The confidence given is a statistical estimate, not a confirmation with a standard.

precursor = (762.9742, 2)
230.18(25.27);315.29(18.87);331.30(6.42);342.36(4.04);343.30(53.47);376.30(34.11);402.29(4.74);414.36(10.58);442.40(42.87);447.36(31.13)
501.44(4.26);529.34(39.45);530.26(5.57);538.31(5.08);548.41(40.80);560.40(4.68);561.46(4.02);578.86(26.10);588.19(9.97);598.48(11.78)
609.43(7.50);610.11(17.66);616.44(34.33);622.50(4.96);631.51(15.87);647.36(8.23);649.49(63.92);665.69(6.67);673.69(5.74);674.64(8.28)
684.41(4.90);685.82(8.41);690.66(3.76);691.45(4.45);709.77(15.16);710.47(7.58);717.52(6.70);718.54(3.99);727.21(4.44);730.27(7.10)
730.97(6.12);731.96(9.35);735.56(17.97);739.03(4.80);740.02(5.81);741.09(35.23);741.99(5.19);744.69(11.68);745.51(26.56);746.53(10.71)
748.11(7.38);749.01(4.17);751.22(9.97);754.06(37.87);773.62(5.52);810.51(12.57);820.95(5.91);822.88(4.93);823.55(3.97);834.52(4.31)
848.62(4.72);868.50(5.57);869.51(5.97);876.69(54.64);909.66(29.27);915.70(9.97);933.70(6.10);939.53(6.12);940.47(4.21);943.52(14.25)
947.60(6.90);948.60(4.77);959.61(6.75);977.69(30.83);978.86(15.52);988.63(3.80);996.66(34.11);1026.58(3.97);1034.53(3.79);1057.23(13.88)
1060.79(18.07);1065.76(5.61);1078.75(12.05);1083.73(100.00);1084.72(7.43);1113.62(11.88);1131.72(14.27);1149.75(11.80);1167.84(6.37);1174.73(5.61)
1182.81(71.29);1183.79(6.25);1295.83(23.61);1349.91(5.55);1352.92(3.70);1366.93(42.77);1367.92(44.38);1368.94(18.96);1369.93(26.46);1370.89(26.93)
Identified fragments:
m/z 376.30: y1 +K(tmt)
m/z 447.36: y2 +A
m/z 548.41: y3 +T
m/z 649.49: y4 +T
m/z 909.66: y6 +FL
m/z 996.66: y7 +S
m/z 1083.73: y8 +S
m/z 1182.81: y9 +V
m/z 343.30: b1 +(tmt)-L
m/z 442.40: b2 +V
m/z 529.34: b3 +S
m/z 616.44: b4 +S
m/z 876.69: b6 +FL
m/z 977.69: b7 +T
m/z 1078.75: b8 +T
m/z 1149.75: b9 +A
m/z 631.51: y4-18
m/z 1065.76: y8-18
m/z 598.48: b4-18
m/z 959.61: b7-18
m/z 1131.72: b9-18
m/z 315.29: a1
m/z 414.36: a2
m/z 501.44: a3
m/z 735.56: a5
m/z 848.62: a6
m/z 745.51: b5-18 or y5-17
m/z 754.06: precursor-18^2
m/z 530.26: b3 iso1
m/z 978.86: b7 iso1
m/z 1084.72: y8 iso1
m/z 1183.79: y9 iso1
Suggested sequence: (tmt)-LVSSFLTTAK(tmt) - firm
Backbone bonds with an ion: 8 of 9; Protein's organism: Homo sapiens; Precursor neutral mass: 1523.934 Da

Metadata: The sample was sourced from Homo sapiens. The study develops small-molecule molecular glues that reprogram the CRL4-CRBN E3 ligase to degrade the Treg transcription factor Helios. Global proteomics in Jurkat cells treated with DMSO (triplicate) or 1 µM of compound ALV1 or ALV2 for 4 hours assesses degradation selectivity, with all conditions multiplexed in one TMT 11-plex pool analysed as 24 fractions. Conditions of this sample: run type: fraction series; strain: Jurkat; material: cells; health: T-cell acute lymphoblastic leukemia cell line; time: 4 hours; tmt channels: vehicle (DMSO) x3, ALV1 1 µM, ALV2 1 µM; fraction: 18. Protein cleavage by trypsin. Recorded with CID fragmentation (instrument: Orbitrap Fusion Lumos). Low-resolution MS/MS; allow 0.5 m/z on fragment masses.